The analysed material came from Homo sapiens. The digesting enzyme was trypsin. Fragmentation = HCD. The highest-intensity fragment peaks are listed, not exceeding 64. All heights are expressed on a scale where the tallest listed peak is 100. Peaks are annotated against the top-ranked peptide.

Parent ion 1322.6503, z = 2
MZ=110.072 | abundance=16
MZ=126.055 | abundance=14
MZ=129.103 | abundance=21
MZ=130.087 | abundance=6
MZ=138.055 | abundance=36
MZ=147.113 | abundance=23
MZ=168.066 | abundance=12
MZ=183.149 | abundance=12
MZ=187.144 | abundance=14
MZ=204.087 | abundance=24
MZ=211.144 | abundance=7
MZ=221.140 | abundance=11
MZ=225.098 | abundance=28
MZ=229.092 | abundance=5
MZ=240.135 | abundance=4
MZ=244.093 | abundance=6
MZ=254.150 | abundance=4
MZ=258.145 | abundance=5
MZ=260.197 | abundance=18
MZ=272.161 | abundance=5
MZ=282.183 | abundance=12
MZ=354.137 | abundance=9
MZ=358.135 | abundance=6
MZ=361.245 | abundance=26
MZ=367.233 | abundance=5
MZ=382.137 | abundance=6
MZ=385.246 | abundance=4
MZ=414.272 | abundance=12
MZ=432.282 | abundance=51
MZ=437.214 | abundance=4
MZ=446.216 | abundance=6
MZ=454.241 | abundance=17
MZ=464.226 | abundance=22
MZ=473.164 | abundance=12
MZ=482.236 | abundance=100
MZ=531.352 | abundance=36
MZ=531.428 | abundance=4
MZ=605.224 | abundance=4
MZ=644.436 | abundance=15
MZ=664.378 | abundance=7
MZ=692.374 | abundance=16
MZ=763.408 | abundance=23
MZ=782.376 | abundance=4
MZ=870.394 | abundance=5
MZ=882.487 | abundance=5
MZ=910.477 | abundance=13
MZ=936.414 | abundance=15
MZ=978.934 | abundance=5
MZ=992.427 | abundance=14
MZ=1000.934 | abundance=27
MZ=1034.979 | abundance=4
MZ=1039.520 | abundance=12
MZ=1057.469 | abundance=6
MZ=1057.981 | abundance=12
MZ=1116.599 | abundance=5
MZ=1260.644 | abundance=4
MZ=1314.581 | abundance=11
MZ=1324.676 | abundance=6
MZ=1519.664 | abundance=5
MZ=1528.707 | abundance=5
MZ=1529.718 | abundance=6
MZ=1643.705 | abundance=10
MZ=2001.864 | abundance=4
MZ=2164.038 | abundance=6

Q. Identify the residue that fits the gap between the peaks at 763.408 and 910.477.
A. A gap of 147.069 fits phenylalanine (F), residue mass 147.068.

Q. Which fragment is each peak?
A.
- 147.113: y1
- 260.197: y2
- 361.245: y3
- 432.282: y4
- 531.352: y5
- 644.436: y6
- 1116.599: y10
- 258.145: b2
- 482.236: b4
- 692.374: b6
- 763.408: b7
- 910.477: b8
- 1039.520: b9
- 1314.581: b11
- 1528.707: b13
- 936.414: b16++
- 1000.934: b17++
- 1057.469: b18++
- 129.103: y1-H2O
- 130.087: y1-NH3
- 414.272: y4-H2O
- 240.135: b2-H2O
- 464.226: b4-H2O
- 870.394: b15-H2O++
- 992.427: b17-NH3++
- 454.241: a4
- 664.378: a6
- 882.487: a8
- 183.149: internal PL-CO
- 211.144: internal PL
- 225.098: internal SH
- 229.092: internal NN
- 244.093: internal NE
- 254.150: internal VAT-H2O
- 272.161: internal VAT
- 282.183: internal PLA
- 358.135: internal NNE
- 385.246: internal IVAT
- 473.164: internal DNNE
- 110.072: Imm-H
- 1529.718: b13 13C

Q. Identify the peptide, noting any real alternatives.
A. KESHPLAFEC(cam)DTLDNNEIVATIK - 0.99